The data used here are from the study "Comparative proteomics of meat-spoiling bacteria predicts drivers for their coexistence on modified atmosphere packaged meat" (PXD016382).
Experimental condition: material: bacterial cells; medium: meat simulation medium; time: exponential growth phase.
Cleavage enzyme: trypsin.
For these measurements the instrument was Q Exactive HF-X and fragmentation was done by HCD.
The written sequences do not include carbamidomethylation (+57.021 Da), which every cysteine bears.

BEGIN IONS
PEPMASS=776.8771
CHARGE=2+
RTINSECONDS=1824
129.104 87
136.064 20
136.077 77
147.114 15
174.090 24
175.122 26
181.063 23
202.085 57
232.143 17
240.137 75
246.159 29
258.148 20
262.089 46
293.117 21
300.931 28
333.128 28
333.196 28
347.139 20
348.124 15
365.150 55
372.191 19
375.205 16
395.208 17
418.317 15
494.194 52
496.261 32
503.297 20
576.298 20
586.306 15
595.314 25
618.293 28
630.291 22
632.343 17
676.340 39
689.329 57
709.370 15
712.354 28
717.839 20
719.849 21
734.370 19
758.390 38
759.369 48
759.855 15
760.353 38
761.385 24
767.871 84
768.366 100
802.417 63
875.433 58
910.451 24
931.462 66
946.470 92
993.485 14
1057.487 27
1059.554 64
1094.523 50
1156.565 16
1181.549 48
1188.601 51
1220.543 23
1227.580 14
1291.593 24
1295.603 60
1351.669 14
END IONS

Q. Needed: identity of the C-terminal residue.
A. Residue: lysine (K).

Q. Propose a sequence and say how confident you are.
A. {"NSYELANEEAREK": 0.99}

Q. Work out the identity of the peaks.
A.
147.11,y1
503.30,y4
632.34,y5
761.39,y6
875.43,y7
946.47,y8
1059.55,y9
1188.60,y10
1351.67,y11
676.34,y11++
719.85,y12++
202.09,b2
365.15,b3
494.19,b4
129.10,y1-H2O
258.15,y2-H2O
372.19,y6-H2O++
347.14,b3-H2O
348.12,b3-NH3
630.29,b11-H2O++
174.09,a2
767.87,parent-H2O++
768.37,parent-NH3++
293.12,internal YE
136.08,imm(Y)
Probably mixed in: NM[+15.9949]AYM[+15.9949]NSNVTYGR, charge 2, m/z 776.84; its peaks: y1 175.12, y2 232.14, b2 262.09, b3 333.13, y3 395.21, y4 496.26, y6 709.37, y8 910.45, y9 1057.49, y11 1291.59